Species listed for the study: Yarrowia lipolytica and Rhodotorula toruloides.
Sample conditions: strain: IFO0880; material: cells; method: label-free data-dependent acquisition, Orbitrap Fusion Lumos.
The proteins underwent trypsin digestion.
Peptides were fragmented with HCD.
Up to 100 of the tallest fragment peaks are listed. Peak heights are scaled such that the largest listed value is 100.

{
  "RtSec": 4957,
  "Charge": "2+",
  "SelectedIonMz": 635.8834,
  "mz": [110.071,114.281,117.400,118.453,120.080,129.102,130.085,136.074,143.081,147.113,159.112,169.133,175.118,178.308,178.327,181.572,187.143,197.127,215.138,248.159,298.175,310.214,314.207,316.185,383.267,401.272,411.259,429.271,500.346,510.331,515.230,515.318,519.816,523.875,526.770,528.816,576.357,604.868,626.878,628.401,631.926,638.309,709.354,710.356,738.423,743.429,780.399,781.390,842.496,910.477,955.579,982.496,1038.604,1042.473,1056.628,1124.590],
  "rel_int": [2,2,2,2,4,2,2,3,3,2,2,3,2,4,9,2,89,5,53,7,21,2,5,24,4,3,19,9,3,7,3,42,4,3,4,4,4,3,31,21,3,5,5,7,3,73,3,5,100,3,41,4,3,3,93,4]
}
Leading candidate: TLTLVDLPGLTK
Estimated confidence: confident, 99%
Formula: C58H103N13O18 | Theoretical neutral mass: 1269.7544 Da | Error: -1.7 ppm | Share of listed intensity explained: 86% | Peptide ends: one end was not made by the enzyme | Order not shown by the fragments: T1-L2, P8-L10
Interpreted peaks: 147.11 = y1, 248.16 = y2, 515.32 = y5, 628.40 = y6, 743.43 = y7, 842.50 = y8, 955.58 = y9, 1056.63 = y10, 528.82 = y10++, 215.14 = b2, 316.19 = b3, 429.27 = b4, 129.10 = y1-H2O, 130.09 = y1-NH3, 519.82 = y10-H2O++, 576.36 = y11-H2O++, 197.13 = b2-H2O, 298.18 = b3-H2O, 411.26 = b4-H2O, 510.33 = b5-H2O, 187.14 = a2, 401.27 = a4, 626.88 = precursor-H2O++, 314.21 = internal-TLV